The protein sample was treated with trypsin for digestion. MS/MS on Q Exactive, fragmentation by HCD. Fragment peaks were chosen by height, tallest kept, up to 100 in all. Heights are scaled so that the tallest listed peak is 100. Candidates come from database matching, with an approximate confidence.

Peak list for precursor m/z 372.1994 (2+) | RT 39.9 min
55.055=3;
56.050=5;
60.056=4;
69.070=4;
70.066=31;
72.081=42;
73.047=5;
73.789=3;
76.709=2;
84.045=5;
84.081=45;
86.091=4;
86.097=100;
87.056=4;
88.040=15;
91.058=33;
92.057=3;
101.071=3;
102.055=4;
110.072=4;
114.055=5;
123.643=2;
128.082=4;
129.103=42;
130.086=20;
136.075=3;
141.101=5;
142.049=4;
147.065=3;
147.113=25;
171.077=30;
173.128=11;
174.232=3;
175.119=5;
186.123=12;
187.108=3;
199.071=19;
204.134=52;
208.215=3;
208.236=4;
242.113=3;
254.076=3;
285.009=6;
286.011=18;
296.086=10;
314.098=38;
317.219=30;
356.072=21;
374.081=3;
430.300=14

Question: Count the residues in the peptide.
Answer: Residue count: 7.

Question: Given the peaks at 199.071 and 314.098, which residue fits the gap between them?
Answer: Gap of 115.027 observed, consistent with residue mass 115.027 for aspartate (D).

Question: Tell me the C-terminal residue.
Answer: That is lysine (K).

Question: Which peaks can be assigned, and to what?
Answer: 84.081 -> imm. K-NH3, 86.097 -> imm. L/I, 88.040 -> imm. D, 114.055 -> a1+, 129.103 -> y1-H2O+, 130.086 -> y1-NH3+, 142.049 -> b1+, 147.113 -> y1+, 171.077 -> a2+, 186.123 -> y2-H2O+, 187.108 -> y2-NH3+, 199.071 -> b2+, 204.134 -> y2+, 296.086 -> b3-H2O+, 314.098 -> b3+, 317.219 -> y3+, 430.300 -> y4+

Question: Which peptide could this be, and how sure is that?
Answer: {"[Delta:H(2)C(2)]-DGDILGK": "fairly confident, 90%"}

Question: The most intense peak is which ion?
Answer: What appears at m/z 86.097 is imm. L/I, namely the immonium ion of leucine or isoleucine.

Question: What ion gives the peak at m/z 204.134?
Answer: Assignment for m/z 204.134: y2+, i.e. the last 2 residues (GK), charge 1+.

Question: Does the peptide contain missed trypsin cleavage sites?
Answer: There are none.